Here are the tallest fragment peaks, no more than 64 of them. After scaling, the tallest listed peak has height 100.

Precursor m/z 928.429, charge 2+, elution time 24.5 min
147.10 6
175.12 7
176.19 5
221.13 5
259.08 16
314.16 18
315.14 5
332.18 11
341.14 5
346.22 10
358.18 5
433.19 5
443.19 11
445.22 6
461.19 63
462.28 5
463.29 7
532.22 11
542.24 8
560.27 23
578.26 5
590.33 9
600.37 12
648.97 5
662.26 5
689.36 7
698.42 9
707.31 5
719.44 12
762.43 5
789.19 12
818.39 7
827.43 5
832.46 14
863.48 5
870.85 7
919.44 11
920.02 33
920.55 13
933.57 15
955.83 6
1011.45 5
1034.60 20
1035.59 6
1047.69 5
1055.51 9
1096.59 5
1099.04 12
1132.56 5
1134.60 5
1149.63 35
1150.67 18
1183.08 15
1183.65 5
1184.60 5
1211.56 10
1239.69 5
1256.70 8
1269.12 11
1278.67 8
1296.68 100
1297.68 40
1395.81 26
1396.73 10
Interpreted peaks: y1 147.10; a2 175.12; b3-H2O 314.16; b3 332.18; y3 346.22; a4 433.19; b4-H2O 443.19; b4 461.19; b4 isotope 462.28; a5 532.22; b5-H2O 542.24; b5 560.27; y5 590.33; y11^2 648.97; b6-H2O 689.36; y12^2 698.42; b6 707.31; y6 719.44; y14^2 827.43; y7 832.46; prec-H2O^2 919.44; y8 933.57; y9 1034.60; y9 isotope 1035.59; y10-NH3 1132.56; y10 1149.63; y10 isotope 1150.67; y11-H2O 1278.67; y11 1296.68; y11 isotope 1297.68; y12 1395.81; y12 isotope 1396.73
Possible sequences:
- DSEEVFDTTLEEDAKK | 99%
Modifications: none
Formula: C78H122N18O34
From protein: Peptidyl-prolyl cis-trans isomerase (Nmar_1730, A9A2U9)
Residues the ladder does not order: D1-S2, E12-D13, A14-K15

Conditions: The sample was sourced from Nitrosopumilus maritimus SCM1. Experimental condition: strain: SCM1; material: whole cells; medium: trace metal clean medium with 1 mM ammonia. Protease: trypsin. Run on Orbitrap Fusion. MS2 resolution: low (0.5 m/z tolerance).